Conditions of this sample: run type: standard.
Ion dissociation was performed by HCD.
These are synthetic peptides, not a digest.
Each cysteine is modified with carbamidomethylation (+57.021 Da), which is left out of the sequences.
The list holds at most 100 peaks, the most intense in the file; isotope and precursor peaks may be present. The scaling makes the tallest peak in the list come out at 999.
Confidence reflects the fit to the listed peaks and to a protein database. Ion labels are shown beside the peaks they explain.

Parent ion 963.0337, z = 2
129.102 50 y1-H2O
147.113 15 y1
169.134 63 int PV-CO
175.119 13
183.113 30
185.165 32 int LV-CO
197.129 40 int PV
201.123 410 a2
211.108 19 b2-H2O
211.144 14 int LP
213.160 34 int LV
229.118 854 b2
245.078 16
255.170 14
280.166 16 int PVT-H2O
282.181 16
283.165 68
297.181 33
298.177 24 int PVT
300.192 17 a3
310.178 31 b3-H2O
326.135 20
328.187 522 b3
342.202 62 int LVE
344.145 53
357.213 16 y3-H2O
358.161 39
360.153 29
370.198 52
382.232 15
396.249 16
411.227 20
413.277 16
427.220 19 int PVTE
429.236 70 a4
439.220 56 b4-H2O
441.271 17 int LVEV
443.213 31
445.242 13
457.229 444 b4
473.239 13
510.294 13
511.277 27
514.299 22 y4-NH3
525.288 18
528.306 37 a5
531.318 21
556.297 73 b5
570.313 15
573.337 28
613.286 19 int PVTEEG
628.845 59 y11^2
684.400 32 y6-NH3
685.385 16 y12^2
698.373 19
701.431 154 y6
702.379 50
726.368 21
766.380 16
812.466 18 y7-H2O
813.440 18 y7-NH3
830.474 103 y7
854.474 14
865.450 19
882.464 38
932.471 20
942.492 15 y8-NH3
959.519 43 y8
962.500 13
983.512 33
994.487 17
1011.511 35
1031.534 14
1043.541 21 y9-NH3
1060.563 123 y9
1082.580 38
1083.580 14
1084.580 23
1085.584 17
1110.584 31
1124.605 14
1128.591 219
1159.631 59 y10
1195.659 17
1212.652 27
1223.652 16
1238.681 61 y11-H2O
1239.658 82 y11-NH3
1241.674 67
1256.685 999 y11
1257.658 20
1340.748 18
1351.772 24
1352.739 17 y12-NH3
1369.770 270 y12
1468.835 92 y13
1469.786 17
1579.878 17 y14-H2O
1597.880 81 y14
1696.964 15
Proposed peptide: DLVEVLPVTEEGLREVK (prob. 0.99)
Modifications: none
Error: +0.6 ppm
Bonds covered: 11 of 16
Order not fixed by the main ion series: D1-L2, G12-V16